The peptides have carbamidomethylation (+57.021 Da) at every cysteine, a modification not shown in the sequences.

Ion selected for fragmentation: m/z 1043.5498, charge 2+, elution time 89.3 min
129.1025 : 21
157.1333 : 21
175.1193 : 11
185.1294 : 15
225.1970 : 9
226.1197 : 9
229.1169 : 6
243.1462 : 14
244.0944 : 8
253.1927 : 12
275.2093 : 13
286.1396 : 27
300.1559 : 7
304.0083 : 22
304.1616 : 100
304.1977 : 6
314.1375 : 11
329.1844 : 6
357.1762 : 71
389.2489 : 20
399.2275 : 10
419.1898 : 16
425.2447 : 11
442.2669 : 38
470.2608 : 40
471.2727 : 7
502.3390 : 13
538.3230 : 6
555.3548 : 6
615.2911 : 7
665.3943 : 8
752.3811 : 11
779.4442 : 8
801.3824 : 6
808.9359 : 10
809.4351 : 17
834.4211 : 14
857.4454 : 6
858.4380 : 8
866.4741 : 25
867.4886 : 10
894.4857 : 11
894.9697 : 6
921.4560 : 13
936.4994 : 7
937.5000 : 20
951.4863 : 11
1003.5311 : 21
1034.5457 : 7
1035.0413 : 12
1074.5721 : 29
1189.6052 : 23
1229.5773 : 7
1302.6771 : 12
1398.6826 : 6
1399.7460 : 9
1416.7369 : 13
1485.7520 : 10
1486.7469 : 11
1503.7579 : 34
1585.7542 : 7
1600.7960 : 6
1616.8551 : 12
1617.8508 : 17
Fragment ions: y2 = 275.2093, y3 = 389.2489, y4 = 502.3390, y5 = 665.3943, y6 = 779.4442, y7 = 866.4741, y8 = 1003.5311, y9 = 1074.5721, y10 = 1189.6052, y11 = 1302.6771, y12 = 1416.7369, y13 = 1503.7579, y13 2+ = 752.3811, y14 = 1616.8551, y14 2+ = 808.9359, y17 2+ = 951.4863, b2 = 185.1294, b3 = 300.1559, b4 = 357.1762, b5 = 470.2608, y1-H2O = 129.1025, y13-H2O = 1485.7520, y13-NH3 = 1486.7469, a2 = 157.1333, a4 = 329.1844, a5 = 442.2669, p-H2O 2+ = 1034.5457, p-NH3 2+ = 1035.0413, ID internal = 229.1169, NK internal = 243.1462, IDG internal = 286.1396, IDGL internal = 399.2275, y14 2+ isotope = 809.4351, y14 isotope = 1617.8508
Top hit: AIDGLLSNLDAHSNYLNKK
How sure: firm
Mods: none
Precursor mass error: -0.2 ppm
Bond coverage: 16 of 18
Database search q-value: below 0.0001
Measured neutral mass: 2085.085 Da
Stretches of unproven order: A1-I2

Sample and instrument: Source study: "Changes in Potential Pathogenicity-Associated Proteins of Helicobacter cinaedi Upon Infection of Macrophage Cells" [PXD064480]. The sample analysed here came from Helicobacter cinaedi CCUG 18818 = ATCC BAA-847. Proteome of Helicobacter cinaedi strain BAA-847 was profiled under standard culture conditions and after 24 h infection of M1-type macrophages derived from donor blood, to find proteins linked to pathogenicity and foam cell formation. Experimental condition: strain: ATCC BAA-847. Protein cleavage by trypsin. Analysis was carried out on Q Exactive HF.